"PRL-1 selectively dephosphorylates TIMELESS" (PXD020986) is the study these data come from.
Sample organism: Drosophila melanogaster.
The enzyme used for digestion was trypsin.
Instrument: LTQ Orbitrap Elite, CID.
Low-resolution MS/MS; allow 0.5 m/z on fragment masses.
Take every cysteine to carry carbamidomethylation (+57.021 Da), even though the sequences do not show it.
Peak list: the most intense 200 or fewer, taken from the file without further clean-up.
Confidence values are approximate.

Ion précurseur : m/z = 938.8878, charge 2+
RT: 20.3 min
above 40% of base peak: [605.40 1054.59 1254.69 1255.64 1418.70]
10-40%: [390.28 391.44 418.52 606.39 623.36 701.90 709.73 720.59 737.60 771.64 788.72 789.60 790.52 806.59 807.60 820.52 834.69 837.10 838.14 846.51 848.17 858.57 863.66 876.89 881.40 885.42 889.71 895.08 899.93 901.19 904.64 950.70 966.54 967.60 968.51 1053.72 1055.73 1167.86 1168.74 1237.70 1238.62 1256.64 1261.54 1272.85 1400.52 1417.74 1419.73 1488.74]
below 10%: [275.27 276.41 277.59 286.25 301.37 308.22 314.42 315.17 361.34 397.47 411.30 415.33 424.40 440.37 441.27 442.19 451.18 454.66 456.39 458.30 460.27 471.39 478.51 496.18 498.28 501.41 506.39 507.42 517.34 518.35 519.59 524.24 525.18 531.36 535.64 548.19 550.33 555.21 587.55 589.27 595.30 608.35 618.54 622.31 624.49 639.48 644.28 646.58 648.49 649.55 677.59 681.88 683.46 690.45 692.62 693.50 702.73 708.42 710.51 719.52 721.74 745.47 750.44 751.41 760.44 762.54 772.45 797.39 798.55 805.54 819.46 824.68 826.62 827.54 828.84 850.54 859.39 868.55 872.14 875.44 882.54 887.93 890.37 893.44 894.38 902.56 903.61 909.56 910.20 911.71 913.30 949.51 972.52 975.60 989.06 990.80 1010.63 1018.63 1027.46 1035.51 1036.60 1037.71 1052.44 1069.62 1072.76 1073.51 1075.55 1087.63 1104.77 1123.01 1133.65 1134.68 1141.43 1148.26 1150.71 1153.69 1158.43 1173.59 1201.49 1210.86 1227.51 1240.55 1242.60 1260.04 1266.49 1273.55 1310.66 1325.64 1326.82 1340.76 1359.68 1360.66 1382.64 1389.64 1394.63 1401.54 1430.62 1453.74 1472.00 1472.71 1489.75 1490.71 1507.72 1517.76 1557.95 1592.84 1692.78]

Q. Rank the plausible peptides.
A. {"VSDSAYSNSCSNSQSQR": 0.99}

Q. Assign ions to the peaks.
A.
361.34	a4+
390.28	y3+
460.27	b5+
605.40	y5+
606.39	y5+ isotope
623.36	b6+
624.49	b6+ isotope
709.73	y12++
719.52	y6+
789.60	y7-NH3+
790.52	y7-NH3+ isotope
806.59	y7+
889.71	y16++
966.54	y8+
1053.72	y9+
1054.59	b10-NH3+
1055.73	b10-NH3+ isotope
1167.86	y10+
1168.74	y10+ isotope
1237.70	y11-NH3+
1238.62	y11-NH3+ isotope
1254.69	y11+
1255.64	b12-NH3+
1256.64	b12-NH3+ isotope
1272.85	b12+
1359.68	b13+
1417.74	y12+
1488.74	y13+
1489.75	y13+ isotope